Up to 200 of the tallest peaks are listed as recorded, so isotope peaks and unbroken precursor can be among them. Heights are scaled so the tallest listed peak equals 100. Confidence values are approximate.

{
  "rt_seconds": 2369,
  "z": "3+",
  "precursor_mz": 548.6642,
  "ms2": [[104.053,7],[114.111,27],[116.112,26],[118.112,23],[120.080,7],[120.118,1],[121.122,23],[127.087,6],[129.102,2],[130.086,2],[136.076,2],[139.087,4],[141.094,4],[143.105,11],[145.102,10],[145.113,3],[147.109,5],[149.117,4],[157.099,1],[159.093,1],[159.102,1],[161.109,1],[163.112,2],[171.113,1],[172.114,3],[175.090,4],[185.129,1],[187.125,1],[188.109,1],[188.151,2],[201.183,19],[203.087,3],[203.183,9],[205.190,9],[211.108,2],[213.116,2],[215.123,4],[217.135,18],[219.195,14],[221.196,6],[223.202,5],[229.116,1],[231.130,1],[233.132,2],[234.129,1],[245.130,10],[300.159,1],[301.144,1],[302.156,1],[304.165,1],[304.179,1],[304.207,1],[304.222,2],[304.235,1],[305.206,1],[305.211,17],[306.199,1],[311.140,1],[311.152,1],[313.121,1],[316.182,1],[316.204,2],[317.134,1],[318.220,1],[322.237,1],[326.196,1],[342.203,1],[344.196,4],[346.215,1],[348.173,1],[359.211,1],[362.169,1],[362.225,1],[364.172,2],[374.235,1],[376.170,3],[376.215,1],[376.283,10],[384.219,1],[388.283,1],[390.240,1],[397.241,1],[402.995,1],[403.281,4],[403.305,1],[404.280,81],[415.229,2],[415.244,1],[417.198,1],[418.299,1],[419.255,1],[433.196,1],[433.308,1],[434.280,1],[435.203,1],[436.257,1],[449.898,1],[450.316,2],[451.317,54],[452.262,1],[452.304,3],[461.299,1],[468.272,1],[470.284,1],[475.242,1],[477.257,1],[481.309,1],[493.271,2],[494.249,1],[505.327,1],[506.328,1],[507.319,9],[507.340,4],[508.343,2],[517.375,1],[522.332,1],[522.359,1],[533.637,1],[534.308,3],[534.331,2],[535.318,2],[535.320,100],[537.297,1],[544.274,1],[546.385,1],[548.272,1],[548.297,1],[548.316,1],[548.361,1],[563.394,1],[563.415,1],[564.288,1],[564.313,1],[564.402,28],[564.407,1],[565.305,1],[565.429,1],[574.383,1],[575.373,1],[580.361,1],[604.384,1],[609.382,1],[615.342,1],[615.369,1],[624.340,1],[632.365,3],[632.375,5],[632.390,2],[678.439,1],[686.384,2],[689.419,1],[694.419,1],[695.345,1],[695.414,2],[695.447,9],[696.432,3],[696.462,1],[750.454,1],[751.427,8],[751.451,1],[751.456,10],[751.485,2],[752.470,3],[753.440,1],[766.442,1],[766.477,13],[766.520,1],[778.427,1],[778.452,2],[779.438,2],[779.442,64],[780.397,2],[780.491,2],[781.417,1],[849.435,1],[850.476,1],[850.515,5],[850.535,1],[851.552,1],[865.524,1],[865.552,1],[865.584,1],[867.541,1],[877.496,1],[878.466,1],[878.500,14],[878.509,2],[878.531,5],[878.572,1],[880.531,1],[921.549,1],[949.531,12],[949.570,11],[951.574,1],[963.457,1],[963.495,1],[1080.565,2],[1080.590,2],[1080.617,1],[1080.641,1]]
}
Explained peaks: 451.317 y1 | 564.402 y2 | 695.447 y3 | 766.477 y4 | 865.552 y5 | 404.280 b1 | 535.320 b2 | 632.375 b3 | 779.442 b4 | 878.509 b5 | 1080.590 b7 | 433.308 y1-H2O | 376.283 a1 | 604.384 a3 | 751.451 a4 | 850.515 a5 | 171.113 int. VA | 175.090 int. AM-CO | 203.087 int. AM | 217.135 int. PF-CO | 245.130 int. PF | 344.196 int. PFV | 376.170 int. MPF | 104.053 imm. M | 305.211 intact tag | 114.111 tag reporter | 116.112 tag reporter | 118.112 tag reporter | 120.118 tag reporter | 121.122 tag reporter
Best hit: (+304.21)-VMPFVAMIK(+304.21)
P(correct): 0.99
Lower-ranked matches: none
Mods: an iTRAQ 8-plex tag on the N-terminus and an iTRAQ 8-plex tag on K9
Calculated monoisotopic mass: 1642.9764 Da
Mass error: -3.4 ppm
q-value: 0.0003

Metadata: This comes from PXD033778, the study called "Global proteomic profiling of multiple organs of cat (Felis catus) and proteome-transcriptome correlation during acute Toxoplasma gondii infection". Source species: Felis catus. Experimental condition: time: 7 days post-infection. Proteolytic enzyme: trypsin. These spectra were measured on TripleTOF 5600.